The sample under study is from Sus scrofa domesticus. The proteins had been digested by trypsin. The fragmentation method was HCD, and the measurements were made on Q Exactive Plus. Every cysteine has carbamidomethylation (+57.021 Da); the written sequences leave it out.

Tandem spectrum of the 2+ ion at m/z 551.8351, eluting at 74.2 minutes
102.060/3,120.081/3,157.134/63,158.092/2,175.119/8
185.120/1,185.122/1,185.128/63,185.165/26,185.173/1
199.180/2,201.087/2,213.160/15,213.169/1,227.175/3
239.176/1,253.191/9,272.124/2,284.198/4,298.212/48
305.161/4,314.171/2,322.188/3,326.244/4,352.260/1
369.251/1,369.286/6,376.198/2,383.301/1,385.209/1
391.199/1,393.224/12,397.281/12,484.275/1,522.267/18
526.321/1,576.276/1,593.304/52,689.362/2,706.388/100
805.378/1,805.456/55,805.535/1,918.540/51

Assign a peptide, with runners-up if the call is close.
AILVIAEAFR
Estimated probability: 0.99

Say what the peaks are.
175.119 y(1); 322.188 y(2); 393.224 y(3); 522.267 y(4); 593.304 y(5); 706.388 y(6); 805.456 y(7); 918.540 y(8); 185.128 b(2); 298.212 b(3); 397.281 b(4); 158.092 y(1)-NH3; 305.161 y(2)-NH3; 376.198 y(3)-NH3; 576.276 y(5)-NH3; 689.362 y(6)-NH3; 157.134 a(2); 369.286 a(4); 185.165 int LV-CO; 199.180 int IL-CO; 201.087 int AE; 213.160 int LV; 227.175 int IL; 272.124 int AEA; 284.198 int VIA; 314.171 int IAE; 326.244 int ILV; 385.209 int IAEA; 120.081 F immonium

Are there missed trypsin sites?
No site was missed.